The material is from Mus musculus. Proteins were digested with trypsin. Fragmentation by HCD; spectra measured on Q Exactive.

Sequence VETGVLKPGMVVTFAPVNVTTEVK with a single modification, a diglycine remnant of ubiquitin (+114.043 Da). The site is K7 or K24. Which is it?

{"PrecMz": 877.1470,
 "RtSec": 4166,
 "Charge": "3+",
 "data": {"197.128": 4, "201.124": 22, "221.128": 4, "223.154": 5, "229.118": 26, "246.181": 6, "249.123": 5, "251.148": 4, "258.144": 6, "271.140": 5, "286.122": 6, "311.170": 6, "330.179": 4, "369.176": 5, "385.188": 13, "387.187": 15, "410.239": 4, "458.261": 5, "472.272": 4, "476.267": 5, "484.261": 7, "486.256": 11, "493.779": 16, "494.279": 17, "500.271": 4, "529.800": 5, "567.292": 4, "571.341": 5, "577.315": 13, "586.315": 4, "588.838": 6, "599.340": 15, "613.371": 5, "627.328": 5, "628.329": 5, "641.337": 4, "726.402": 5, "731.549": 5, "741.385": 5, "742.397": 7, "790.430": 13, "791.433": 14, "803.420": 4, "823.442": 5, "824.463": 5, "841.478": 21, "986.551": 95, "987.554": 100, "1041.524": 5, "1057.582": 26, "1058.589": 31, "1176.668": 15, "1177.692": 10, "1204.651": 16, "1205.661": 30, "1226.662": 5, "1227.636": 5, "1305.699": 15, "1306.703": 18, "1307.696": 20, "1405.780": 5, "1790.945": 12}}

Assigned site K7: VETGVLK[GG]PGMVVTFAPVNVTTEVK. b7 at 841.478, y9 at 986.551 and y10 at 1057.582: consistent with K7, not with K24.

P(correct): 99%
Interpreted peaks:
- y2, 246.181
- y4, 476.267
- y5, 577.315
- y7, 790.430
- y9, 986.551
- y9++, 493.779
- y10, 1057.582
- y11, 1204.651
- y12, 1305.699
- b2, 229.118
- b4, 387.187
- b5, 486.256
- b6, 599.340
- b7, 841.478
- y4-H2O, 458.261
- y6-NH3++, 330.179
- b4-H2O, 369.176
- b12-H2O, 1306.703
- b12-NH3, 1307.696
- a2, 201.124
- a6, 571.341
- internal PV, 197.128
- internal TF-CO, 221.128
- internal TF, 249.123
- internal TGV, 258.144
- internal PGM, 286.122
- internal PVN, 311.170
- internal PGMV, 385.188
- internal PVNV, 410.239
- internal PGMVV, 484.261
- y9++ M+1, 494.279
- y9 M+1, 987.554
- y10 M+1, 1058.589